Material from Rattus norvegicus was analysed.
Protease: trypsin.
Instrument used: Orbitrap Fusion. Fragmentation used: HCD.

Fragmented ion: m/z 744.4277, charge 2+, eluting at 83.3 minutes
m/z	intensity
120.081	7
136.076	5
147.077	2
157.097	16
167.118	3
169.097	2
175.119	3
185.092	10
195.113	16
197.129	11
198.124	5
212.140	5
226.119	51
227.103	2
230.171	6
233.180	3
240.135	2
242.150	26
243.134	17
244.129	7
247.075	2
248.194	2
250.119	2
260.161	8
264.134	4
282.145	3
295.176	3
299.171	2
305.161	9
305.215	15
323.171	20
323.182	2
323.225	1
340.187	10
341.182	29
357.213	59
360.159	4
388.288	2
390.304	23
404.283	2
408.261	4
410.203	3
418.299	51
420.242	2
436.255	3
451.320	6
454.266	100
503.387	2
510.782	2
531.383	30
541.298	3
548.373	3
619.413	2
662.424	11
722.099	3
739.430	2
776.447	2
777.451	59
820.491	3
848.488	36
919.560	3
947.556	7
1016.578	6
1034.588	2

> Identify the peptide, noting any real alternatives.
[+304.2071]-ILMDAVSPPQI
Certainty: 99%

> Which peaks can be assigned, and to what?
157.097 → int. SP-CO
167.118 → int. PP-CO
185.092 → int. SP
195.113 → int. PP
198.124 → int. PQ-CO
226.119 → int. PQ
242.150 → y(2)-H2O
243.134 → y(2)-NH3
247.075 → int. MD
260.161 → y(2)
264.134 → int. SPP-H2O
282.145 → int. SPP
305.215 → tag ion
323.171 → int. PPQ
340.187 → y(3)-NH3
357.213 → y(3)
360.159 → int. LMD
390.304 → a(1)
410.203 → int. SPPQ
418.299 → b(1)
436.255 → y(4)-H2O
454.266 → y(4)
503.387 → a(2)
531.383 → b(2)
541.298 → y(5)
662.424 → b(3)
777.451 → b(4)
820.491 → a(5)
848.488 → b(5)
919.560 → a(6)
947.556 → b(6)
1016.578 → b(7)-H2O
1034.588 → b(7)